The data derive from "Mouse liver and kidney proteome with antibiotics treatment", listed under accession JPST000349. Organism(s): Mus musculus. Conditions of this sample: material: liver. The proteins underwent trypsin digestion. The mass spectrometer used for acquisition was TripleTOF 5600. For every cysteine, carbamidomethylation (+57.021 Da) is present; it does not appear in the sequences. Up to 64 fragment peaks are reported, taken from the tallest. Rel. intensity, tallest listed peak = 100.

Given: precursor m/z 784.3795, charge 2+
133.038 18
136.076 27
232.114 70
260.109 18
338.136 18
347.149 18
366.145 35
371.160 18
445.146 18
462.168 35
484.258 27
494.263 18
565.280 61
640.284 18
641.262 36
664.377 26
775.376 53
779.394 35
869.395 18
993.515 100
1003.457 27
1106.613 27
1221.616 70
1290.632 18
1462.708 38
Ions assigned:
993.52 y9
1221.62 y11
232.11 a2
565.28 y5
775.38 p-H2O^2+
462.17 b4
779.39 y7
1106.61 y10
1003.46 b9
260.11 b2
1290.63 y12-H2O
Possible peptides:
  CVSDLTLDVSTTEK (0.90)
Modified residues: only the fixed ones | Formula: C64H110N16O27S | Calculated monoisotopic mass: 1566.7447 Da | Precursor error: -0.2 ppm | Explained intensity: 61% | Bonds covered: 6 of 13 | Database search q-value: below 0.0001 | From protein: Integrin alpha-1 (Itga1, Q3V3R4) | Observed mass: 1566.744 Da | Stretches of unproven order: C1-V2, T6-L7, D8-V9, S10-K14